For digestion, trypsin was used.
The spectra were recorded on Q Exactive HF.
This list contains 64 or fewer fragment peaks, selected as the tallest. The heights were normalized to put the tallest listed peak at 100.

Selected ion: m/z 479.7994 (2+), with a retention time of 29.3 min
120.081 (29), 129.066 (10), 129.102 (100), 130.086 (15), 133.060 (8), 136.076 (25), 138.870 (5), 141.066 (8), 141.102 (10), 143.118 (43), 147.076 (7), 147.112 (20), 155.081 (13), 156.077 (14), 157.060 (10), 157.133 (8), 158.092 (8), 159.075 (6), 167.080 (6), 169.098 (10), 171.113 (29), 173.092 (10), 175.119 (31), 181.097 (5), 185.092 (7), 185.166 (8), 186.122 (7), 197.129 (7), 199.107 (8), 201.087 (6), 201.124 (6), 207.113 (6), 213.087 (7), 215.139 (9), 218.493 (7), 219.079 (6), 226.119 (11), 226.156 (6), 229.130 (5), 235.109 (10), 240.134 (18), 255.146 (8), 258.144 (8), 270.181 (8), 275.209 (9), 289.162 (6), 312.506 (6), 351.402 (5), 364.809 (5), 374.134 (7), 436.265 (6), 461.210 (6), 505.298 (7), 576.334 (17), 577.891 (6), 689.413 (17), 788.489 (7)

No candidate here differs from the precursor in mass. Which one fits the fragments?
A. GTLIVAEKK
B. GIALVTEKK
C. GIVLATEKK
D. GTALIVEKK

Select C (GIVLATEKK).

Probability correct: 0.98
Peak annotations: 129.102: y1-H2O; 143.118: a2; 171.113: b2; 147.112: y1; 576.334: y5; 689.413: y6; 130.086: y1-NH3; 275.209: y2; 270.181: b3; 788.489: y7; 505.298: y4